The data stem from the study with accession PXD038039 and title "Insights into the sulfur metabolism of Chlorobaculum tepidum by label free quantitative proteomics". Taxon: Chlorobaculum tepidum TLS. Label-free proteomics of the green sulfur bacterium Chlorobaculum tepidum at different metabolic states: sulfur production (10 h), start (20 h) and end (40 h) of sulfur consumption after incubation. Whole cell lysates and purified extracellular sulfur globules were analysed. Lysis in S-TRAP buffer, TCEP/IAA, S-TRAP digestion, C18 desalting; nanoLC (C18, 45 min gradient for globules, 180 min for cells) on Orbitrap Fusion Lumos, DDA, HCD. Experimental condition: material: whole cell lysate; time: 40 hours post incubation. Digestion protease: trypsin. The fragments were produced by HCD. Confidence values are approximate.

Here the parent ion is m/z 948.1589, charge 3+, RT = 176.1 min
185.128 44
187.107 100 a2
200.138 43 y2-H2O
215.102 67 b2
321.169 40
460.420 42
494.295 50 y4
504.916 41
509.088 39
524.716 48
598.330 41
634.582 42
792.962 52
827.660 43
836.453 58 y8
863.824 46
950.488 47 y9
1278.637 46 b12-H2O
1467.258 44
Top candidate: DVFDKHGALLAELGVNVNNGLGDLYAK (0.60); another sequence or form (0.40)
Observed mass: 2841.455 Da